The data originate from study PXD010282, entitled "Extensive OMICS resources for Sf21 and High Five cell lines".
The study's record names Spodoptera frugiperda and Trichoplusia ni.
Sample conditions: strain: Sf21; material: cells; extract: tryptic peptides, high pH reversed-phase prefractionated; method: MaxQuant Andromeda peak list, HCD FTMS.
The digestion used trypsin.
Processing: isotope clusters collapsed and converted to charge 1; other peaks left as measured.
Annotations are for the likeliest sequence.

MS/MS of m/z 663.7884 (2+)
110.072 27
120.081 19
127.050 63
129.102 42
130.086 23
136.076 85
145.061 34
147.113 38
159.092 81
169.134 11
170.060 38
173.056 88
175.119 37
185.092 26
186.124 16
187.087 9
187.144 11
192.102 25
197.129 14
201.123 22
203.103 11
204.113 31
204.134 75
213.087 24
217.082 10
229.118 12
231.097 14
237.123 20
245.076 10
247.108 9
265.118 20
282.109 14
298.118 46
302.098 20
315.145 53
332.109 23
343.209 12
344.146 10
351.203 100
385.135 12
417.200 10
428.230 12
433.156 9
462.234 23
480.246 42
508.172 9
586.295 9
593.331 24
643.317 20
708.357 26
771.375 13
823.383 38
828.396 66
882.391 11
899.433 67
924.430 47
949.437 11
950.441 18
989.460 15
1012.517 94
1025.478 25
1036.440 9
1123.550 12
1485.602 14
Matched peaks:
147.113	y1 +K
204.134	y2 +G
351.203	y3 +F
480.246	y4 +E
593.331	y5 +I
708.357	y6 +D
823.383	y7 +D
924.430	y8 +T
1025.478	y9 +T
173.056	b2 +GD
302.098	b3 +E
129.102	y1-H2O
130.086	y1-NH3
186.124	y2-H2O
462.234	y4-H2O
385.135	b4-H2O
145.061	a2
332.109	int TDD
344.146	int DDI
433.156	int TTDD
120.081	imm(F)
First choice: GDETTDDIEFGK (99%)
From protein: Guanine nucleotide-binding protein-like 3 homolog (LOC118281266, A0A2H1W0I7)
Position in protein: 120-131
Protein's organism: Spodoptera frugiperda